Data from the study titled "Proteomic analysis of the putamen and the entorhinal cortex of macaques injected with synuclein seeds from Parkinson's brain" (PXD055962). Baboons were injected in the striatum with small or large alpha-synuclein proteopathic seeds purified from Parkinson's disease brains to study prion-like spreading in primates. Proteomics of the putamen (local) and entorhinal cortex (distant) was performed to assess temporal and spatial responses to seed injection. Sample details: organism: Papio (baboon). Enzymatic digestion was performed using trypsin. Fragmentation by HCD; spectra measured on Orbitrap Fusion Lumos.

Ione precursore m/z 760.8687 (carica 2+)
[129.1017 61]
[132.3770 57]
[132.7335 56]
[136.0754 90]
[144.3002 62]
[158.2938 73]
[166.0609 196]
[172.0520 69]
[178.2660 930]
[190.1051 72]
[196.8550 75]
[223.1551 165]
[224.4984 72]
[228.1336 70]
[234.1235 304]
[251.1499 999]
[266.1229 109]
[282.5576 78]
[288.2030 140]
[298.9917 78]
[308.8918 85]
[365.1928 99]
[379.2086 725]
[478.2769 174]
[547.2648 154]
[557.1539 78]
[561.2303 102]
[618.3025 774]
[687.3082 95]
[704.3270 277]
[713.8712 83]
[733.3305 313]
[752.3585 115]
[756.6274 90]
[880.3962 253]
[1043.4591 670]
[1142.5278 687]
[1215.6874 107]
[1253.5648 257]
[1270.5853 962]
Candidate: LHQVYFDAPTC(cam)R(me)
How sure: fairly high
Theoretical neutral mass: 1519.7242 Da; Share of listed intensity explained: 70%; Bond coverage: 8 of 11; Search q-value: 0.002; Protein: Synaptophysin (SYP, A0A096MN00); Order not fixed by the main ion series: P9-R12
Annotated peaks: 136.0754 -> Imm-Y | 223.1551 -> a2 | 228.1336 -> int(QV) | 251.1499 -> b2 | 266.1229 -> int(HQ) | 365.1928 -> int(HQV) | 379.2086 -> b3 | 478.2769 -> b4 | 547.2648 -> y4 | 618.3025 -> y5 | 704.3270 -> y11++ | 733.3305 -> y6 | 752.3585 -> precursor-NH3++ | 880.3962 -> y7 | 1043.4591 -> y8 | 1142.5278 -> y9 | 1253.5648 -> y10-NH3 | 1270.5853 -> y10